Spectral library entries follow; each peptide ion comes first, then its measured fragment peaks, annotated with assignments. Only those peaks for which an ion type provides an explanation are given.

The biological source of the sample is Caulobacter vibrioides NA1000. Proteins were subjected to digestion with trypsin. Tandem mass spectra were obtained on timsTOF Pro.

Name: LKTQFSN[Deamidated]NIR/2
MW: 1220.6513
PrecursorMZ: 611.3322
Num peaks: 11
350.133 3 internal-FSN[Deamidated]
402.244 10 y3
517.270 11 y4
546.275 3 y9-NH3++
554.790 3 y9++
602.333 9 prec-H2O++
604.307 4 y5
751.365 12 y6
879.429 3 y7
980.477 26 y8
1221.655 100 prec
Assignment confidence: 98%

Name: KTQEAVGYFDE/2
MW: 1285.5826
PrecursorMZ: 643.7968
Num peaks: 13
263.089 21 y2
358.211 19 b3
410.157 52 y3
558.279 50 b5
570.282 13 b10++
629.362 11 a6
634.798 12 prec-H2O++
657.361 73 b6
714.379 86 b7
859.427 26 b8-H2O
877.444 100 b8
1024.518 19 b9
1139.549 16 b10
Assignment confidence: 99%